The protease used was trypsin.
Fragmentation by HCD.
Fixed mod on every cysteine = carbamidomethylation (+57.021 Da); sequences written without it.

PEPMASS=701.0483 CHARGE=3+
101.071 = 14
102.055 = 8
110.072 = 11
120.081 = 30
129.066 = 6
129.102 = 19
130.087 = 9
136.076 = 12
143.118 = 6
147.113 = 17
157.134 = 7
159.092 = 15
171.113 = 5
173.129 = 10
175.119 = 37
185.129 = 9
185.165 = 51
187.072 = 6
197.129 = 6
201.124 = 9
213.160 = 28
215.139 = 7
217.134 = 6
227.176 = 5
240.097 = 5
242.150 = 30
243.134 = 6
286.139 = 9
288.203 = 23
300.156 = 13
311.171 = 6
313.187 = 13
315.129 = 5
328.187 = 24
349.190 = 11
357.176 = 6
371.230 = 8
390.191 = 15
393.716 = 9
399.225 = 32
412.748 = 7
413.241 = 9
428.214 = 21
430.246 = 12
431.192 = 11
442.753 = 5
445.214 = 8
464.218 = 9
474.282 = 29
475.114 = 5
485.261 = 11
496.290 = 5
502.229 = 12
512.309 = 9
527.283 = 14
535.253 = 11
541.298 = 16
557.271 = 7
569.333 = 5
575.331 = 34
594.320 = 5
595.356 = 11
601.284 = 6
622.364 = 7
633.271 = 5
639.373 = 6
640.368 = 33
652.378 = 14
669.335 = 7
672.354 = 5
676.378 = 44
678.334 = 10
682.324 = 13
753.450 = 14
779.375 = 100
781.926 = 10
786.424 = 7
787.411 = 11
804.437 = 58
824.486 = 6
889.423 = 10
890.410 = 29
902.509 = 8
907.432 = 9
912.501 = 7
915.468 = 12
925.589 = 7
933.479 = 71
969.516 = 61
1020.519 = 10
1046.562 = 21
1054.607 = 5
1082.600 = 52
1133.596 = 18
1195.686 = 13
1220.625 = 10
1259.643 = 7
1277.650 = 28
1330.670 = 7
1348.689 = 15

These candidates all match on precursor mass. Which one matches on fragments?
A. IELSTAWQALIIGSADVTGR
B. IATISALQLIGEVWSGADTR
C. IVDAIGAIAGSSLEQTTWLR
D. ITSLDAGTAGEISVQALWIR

C, that is, IVDAIGAIAGSSLEQTTWLR. Count of matched b and y ions: 2 for A, 2 for B, 20 for C and 5 for D.

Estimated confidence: 99%
Annotated peaks: [(101.071, "imm Q"), (102.055, "imm E"), (129.066, "int. GA"), (143.118, "int. IG-CO"), (157.134, "int. AI-CO"), (159.092, "imm W"), (171.113, "int. IG"), (173.129, "int. SL-CO"), (175.119, "y_1"), (185.129, "int. AI"), (185.165, "a_2"), (187.072, "int. DA"), (201.124, "int. SL"), (213.160, "b_2"), (215.139, "int. LE-CO"), (242.150, "int. AIG"), (243.134, "int. LE"), (286.139, "int. VDA"), (288.203, "y_2"), (300.156, "int. DAI"), (313.187, "int. AIGA"), (328.187, "b_3"), (357.176, "int. DAIG"), (371.230, "a_4"), (393.716, "y_6-H2O(2+)"), (399.225, "b_4"), (474.282, "y_3"), (512.309, "b_5"), (569.333, "b_6"), (575.331, "y_4"), (640.368, "b_7"), (676.378, "y_5"), (753.450, "b_8"), (786.424, "y_6-H2O"), (787.411, "y_6-NH3"), (804.437, "y_6"), (824.486, "b_9"), (915.468, "y_7-H2O"), (933.479, "y_7"), (1046.562, "y_8"), (1133.596, "y_9"), (1220.625, "y_10"), (1259.643, "y_11-H2O"), (1277.650, "y_11"), (1330.670, "y_12-H2O"), (1348.689, "y_12")]